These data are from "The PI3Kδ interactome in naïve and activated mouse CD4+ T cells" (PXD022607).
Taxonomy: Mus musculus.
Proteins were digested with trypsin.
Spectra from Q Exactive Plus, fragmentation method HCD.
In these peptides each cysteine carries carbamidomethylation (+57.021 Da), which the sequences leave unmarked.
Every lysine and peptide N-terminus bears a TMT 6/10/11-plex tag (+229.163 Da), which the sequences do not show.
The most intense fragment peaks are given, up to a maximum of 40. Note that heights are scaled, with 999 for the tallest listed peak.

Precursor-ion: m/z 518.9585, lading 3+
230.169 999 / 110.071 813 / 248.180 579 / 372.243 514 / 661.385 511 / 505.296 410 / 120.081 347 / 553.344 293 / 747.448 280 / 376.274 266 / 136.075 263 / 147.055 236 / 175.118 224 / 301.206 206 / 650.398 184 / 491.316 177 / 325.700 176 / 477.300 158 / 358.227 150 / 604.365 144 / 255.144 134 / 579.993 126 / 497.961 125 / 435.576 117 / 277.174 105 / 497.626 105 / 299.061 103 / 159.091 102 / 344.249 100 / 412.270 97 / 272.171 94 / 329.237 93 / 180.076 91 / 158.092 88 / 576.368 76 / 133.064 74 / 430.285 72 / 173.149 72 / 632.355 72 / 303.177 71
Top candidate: AGFVGM[+15.9949]PPPALPR (confidence 0.99)
Formula: C69[13C]4H116N17[15N]O17S; Explained intensity: 54%; Protein match: Rho guanine nucleotide exchange factor 2 (Arhgef2, Q60875); Location: 627-639; Taxon: Mus musculus
Peak annotations: Imm-F = 120.08 | y1-NH3 = 158.09 | y1 = 175.12 | intact tag = 230.17 | y2-NH3 = 255.14 | y2 = 272.17 | y5++ = 277.17 | b1 = 301.21 | y6++ = 325.70 | b2 = 358.23 | a3 = 477.30 | parent-CH4SO+++ = 497.63 | parent-CH4SO+++ isotope = 497.96 | b3 = 505.30 | y5 = 553.34 | a4 = 576.37 | b4 = 604.37 | y6 = 650.40 | b5 = 661.39 | y7 = 747.45